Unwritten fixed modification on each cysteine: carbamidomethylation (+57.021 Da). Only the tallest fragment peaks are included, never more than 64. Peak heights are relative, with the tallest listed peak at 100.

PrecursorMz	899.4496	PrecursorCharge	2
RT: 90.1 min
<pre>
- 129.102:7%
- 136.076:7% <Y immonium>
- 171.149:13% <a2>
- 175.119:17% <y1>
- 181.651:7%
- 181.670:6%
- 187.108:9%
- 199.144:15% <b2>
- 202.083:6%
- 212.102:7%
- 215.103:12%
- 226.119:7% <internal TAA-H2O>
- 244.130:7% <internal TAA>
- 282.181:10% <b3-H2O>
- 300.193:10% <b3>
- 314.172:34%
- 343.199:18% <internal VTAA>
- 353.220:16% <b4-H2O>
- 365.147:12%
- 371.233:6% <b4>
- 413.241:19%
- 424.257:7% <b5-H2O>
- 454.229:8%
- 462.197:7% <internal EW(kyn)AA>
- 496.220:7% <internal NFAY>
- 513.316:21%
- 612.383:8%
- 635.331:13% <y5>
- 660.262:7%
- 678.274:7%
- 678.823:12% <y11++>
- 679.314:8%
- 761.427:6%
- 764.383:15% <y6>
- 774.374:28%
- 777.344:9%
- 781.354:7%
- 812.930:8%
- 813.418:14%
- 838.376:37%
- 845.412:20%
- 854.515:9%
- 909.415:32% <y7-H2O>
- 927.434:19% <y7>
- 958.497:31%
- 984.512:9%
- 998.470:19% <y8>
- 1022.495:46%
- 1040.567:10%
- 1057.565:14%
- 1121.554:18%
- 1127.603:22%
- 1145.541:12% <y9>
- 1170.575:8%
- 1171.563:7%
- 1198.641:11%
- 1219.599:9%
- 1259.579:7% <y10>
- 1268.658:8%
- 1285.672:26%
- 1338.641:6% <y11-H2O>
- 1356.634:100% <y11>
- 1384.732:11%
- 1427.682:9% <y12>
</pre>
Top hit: VVTAAPNFAYEW(kyn)AAQR (confidence 0.85); alternatively something unlisted (confidence 0.15)
Precursor mass error: +0.0 ppm
Bond coverage: 11 of 15
From protein: Acyl-AMP synthetase (fadD31, I6Y7V6)
Species: Mycobacterium tuberculosis
Residues whose order the peaks leave open: W12-Q15

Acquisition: Species sampled: Mycobacterium tuberculosis H37Rv. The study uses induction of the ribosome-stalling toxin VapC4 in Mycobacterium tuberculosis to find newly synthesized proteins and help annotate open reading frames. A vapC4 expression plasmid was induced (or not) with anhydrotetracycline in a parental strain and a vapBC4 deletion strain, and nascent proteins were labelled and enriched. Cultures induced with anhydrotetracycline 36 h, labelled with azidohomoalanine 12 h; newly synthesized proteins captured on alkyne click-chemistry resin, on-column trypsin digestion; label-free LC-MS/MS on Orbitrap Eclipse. The digest was prepared with trypsin. Tandem mass spectra were obtained on Orbitrap Eclipse.